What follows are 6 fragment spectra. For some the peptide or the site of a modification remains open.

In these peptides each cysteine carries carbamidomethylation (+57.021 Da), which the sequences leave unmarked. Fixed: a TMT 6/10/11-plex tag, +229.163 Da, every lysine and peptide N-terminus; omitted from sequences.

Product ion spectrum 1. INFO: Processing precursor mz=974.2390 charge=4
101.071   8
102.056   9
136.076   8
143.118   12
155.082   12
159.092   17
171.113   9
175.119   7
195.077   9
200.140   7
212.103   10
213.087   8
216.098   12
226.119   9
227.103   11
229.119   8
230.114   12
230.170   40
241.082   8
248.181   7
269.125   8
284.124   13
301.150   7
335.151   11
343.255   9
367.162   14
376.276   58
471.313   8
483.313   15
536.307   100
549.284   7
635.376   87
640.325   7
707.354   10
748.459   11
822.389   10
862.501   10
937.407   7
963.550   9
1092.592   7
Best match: no reliable match

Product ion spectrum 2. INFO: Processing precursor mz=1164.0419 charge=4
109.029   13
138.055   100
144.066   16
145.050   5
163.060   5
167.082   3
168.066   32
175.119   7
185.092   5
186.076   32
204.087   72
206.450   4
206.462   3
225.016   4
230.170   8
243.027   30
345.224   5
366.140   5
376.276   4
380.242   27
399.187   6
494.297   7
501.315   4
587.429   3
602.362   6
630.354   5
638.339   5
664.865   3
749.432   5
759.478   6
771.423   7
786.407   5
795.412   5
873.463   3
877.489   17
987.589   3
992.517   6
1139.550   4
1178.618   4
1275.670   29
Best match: unidentified

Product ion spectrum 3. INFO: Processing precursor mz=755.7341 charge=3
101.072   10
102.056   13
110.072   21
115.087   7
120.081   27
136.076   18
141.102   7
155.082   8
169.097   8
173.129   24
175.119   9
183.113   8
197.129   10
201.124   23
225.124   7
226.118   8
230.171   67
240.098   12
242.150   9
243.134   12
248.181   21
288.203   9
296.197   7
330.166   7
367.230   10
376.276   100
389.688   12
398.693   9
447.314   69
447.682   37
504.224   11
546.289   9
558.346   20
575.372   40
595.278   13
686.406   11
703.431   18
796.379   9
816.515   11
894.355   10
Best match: HSS(+79.97)TGDLLSLELQQAK, 0.40; alternatively HS(+79.97)STGDLLSLELQQAK, 0.35; alternatively HSST(+79.97)GDLLSLELQQAK, 0.20
Source protein: Roquin-2 (RC3H2, Q9HBD1)
Location: 981-996
Ions assigned under the best match:
y1: 376.276
y2: 447.314
y3: 575.372
y4: 703.431
y5: 816.515
b1: 367.230
b6: 894.355
b6 2+: 447.682
b7 2+: 504.224
y3-NH3: 558.346
b6-H3PO4: 796.379
b6-H3PO4 2+: 398.693
b9-H2O 2+: 595.278
internal LS-CO: 173.129
internal LS-H2O: 183.113
internal LS: 201.124
internal LE-H2O: 225.124
internal LQ: 242.150
internal LE: 243.134
internal SLE: 330.166
immonium Q: 101.072
immonium E: 102.056
immonium H: 110.072
cleaved tag: 230.171

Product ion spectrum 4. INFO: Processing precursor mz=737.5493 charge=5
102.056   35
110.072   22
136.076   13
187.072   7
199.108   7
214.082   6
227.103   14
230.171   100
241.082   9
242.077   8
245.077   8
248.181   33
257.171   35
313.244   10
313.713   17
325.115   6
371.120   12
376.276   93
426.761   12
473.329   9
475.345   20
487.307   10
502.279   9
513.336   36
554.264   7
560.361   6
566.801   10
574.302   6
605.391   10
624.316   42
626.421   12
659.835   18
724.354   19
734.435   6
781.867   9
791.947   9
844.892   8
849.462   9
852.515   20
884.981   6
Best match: FRNQVEEDAEDS(+79.97)GEADDEEKPEIHK, 0.99
Modified residues: phosphorylation on S12
Mass error: -3.9 ppm
Source protein: WD repeat and HMG-box DNA-binding protein 1 (WDHD1, O75717)
Location: 857-881
Order not shown by the fragments: F1-E6, S12-E14, P21-E22
Ions assigned:
y1: 376.276
y2: 513.336
y2 2+: 257.171
y3: 626.421
y3 2+: 313.713
y5: 852.515
y5 2+: 426.761
y6 2+: 605.391
y8 2+: 734.435
y9 2+: 791.947
y10 2+: 849.462
y11 2+: 884.981
b6 2+: 502.279
b7 2+: 566.801
b8 2+: 624.316
b9 2+: 659.835
b10 2+: 724.354
b11 2+: 781.867
b13-H3PO4 2+: 844.892
internal DA: 187.072
internal PE-CO: 199.108
internal PE: 227.103
internal ED: 245.077
internal EK: 487.307
immonium E: 102.056
immonium H: 110.072
cleaved tag: 230.171

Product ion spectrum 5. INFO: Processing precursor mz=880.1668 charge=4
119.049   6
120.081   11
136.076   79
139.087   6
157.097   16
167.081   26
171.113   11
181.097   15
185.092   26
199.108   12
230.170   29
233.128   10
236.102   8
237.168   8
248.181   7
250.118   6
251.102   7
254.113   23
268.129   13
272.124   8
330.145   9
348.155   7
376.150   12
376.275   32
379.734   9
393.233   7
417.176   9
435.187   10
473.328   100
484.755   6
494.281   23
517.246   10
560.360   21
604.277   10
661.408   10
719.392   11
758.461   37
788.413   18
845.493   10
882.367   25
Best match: not identified

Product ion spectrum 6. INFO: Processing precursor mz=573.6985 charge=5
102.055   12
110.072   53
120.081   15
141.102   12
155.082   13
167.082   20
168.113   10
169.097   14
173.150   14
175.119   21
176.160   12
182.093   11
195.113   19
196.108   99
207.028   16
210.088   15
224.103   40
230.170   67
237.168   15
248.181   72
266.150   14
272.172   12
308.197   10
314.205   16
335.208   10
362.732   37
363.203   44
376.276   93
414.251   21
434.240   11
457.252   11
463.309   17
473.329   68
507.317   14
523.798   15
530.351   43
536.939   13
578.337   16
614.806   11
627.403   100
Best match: not identified

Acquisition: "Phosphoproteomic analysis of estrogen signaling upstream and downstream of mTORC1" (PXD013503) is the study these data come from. The sample under study is from Homo sapiens. MS used: Q Exactive.